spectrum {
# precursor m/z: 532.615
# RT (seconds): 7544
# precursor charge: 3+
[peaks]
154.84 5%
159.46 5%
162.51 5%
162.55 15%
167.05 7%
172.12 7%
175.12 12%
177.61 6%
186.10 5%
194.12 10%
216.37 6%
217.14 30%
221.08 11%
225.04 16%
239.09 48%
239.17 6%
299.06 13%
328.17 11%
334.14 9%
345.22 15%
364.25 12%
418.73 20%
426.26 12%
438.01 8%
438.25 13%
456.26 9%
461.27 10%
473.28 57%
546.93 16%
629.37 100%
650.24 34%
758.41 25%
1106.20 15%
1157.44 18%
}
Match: MIMTLTFEGVQAVR
How sure: strong, 90%
Modified residues: none; Matched intensity: 43%; Cleavages seen: 5 of 13; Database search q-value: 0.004; Protein: Fatty acid binding protein 7, brain, a (fabp7a, A0A6P6NXE5); Position in protein: 114-127; Measured neutral mass: 1594.823 Da
Peaks accounted for: 175.12 [y1], 217.14 [a2], 334.14 [int. FEG], 345.22 [y3], 456.26 [y4-NH3], 473.28 [y4], 629.37 [y6], 758.41 [y7]

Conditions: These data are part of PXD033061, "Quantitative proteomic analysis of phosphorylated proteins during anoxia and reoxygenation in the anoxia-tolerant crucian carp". The sample comes from Carassius carassius. Conditions of this sample: material: brain; extract: phosphopeptides (TiO2 enrichment). The proteins underwent trypsin digestion. Instrument | Q Exactive.